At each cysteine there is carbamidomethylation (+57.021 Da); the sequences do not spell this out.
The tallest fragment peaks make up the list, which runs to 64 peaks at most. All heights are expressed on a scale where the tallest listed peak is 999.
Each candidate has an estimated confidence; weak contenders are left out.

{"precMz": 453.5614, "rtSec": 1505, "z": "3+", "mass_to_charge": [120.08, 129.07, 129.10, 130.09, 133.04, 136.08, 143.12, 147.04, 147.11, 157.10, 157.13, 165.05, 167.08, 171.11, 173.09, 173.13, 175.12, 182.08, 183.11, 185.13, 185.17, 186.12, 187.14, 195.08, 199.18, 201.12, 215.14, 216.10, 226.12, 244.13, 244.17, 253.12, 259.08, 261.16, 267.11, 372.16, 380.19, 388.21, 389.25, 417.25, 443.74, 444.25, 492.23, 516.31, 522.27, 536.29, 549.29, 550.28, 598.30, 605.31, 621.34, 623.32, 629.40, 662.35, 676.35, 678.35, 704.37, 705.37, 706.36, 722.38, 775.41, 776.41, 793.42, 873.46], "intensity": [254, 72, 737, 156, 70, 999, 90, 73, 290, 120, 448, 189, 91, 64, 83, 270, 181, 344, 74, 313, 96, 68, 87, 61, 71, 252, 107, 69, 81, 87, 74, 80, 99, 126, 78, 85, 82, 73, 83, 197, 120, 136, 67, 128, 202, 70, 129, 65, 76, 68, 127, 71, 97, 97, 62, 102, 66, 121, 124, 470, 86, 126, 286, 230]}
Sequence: YGQHPNICTLR - 99%
PTMs: only the fixed ones; Elemental formula: C58H91N19O17S; Mass error: +4.6 ppm; Cleavages seen: 6 of 10; Precursor neutral mass: 1357.662 Da; Order not shown by the fragments: G2-H4, N6-I7, T9-L10
Peak assignments: 133.04 (imm. C(cam)), 136.08 (imm. Y), 175.12 (y1), 186.12 (y3-H2O++), 380.19 (y6-NH3++), 389.25 (y3), 549.29 (y4), 598.30 (y10++), 776.41 (y6), 873.46 (y7)

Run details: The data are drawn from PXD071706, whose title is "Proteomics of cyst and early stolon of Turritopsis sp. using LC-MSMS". Recorded for this sample: organism: Turritopsis sp; material: early stolon; treatment: mechanical injury. Cleavage enzyme: trypsin. Spectra were recorded on LTQ Orbitrap using HCD fragmentation.